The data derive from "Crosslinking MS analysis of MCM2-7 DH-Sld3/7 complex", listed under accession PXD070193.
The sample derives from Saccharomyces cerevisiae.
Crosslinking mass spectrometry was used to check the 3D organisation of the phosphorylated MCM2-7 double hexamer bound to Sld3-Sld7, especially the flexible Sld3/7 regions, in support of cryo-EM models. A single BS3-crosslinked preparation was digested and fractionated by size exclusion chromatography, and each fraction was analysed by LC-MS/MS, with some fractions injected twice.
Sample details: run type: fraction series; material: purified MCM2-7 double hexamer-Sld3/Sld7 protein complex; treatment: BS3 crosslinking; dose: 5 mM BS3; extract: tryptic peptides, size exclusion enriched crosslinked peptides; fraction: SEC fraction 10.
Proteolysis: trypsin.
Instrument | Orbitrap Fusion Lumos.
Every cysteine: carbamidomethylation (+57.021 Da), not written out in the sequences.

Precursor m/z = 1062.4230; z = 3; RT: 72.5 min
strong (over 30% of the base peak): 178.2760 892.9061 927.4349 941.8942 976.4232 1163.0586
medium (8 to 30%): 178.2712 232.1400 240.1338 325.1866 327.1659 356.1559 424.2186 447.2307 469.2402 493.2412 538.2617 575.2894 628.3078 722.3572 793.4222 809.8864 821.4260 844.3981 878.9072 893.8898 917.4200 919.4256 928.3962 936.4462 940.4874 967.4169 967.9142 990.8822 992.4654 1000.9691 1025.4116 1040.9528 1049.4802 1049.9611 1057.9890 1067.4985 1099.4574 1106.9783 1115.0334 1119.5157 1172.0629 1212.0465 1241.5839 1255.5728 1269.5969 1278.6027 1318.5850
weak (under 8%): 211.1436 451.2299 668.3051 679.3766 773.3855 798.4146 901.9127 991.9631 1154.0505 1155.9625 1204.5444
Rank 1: AAIGSS(ph)PLNFPS(ph)S(ph)SQRQNS(ph)DVFQSQGR (prob. 0.50) or AAIGS(ph)SPLNFPS(ph)S(ph)SQRQNS(ph)DVFQSQGR (prob. 0.25) or AAIGSS(ph)PLNFPS(ph)S(ph)S(ph)QRQNSDVFQSQGR (prob. 0.10)
These differ only in where the modification sits.
Peak assignments (first sequence): y2+ at 232.1400, internal PLN at 325.1866, y4+ at 447.2307, b6-H3PO4+ at 469.2402, y5+ at 575.2894, b8-H3PO4+ at 679.3766, y6+ at 722.3572, b9-H3PO4+ at 793.4222, y14-H3PO4++ at 809.8864, y7+ at 821.4260, y8-NH3+ at 919.4256, y8+ at 936.4462, b10-H3PO4+ at 940.4874, y17-H3PO4++ at 1025.4116, y10-H3PO4+ at 1119.5157, y19-H3PO4++ at 1155.9625, b12-H3PO4+ at 1204.5444